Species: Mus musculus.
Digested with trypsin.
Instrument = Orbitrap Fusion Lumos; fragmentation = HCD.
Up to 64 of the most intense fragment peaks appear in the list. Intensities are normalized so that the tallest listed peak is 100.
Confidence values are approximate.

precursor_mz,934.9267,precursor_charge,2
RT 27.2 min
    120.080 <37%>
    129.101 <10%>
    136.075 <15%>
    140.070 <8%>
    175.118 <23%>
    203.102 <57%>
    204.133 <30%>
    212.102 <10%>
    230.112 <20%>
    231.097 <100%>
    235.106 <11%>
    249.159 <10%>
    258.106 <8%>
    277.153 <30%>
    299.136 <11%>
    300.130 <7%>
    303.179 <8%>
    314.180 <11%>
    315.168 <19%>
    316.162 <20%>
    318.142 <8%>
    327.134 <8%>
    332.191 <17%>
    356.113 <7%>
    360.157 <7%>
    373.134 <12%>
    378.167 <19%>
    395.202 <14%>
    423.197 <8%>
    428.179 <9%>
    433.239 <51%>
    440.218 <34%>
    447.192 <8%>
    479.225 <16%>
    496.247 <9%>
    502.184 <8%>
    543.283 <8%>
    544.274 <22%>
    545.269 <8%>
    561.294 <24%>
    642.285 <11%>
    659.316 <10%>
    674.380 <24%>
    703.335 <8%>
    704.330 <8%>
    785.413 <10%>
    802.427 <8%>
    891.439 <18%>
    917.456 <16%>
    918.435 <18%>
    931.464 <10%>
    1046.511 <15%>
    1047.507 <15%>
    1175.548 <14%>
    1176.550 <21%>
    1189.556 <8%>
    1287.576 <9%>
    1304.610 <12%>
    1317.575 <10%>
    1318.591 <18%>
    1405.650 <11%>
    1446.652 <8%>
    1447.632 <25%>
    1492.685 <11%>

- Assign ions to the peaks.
  y2+ +GK 204.13, y3+ +Q 332.19, y4+ +T 433.24, y5+ +Q 561.29, y6+ +L 674.38, y7+ +Q 802.43, y9+ +DE 1046.51, y10+ +E 1175.55, b2+ +TE 231.10, b3+ +F 378.17, y1-H2O+ 129.10, y3-H2O+ 314.18, y3-NH3+ 315.17, y5-H2O+ 543.28, y5-NH3+ 544.27, y7-NH3+ 785.41, b3-H2O+ 360.16, b4-H2O+ 447.19, a2+ 203.10, internal TQ-H2O 212.10, internal TQ 230.11, internal FS 235.11, internal QE 258.11, internal QED 373.13, imm. F 120.08, y9+ M+1 1047.51

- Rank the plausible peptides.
  TEFSTQEDEQLQTQGK
ID confidence: very strong

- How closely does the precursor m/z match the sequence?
  The m/z calculates to 934.9291, so the error is -2.5 ppm.

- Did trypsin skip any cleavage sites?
  None present.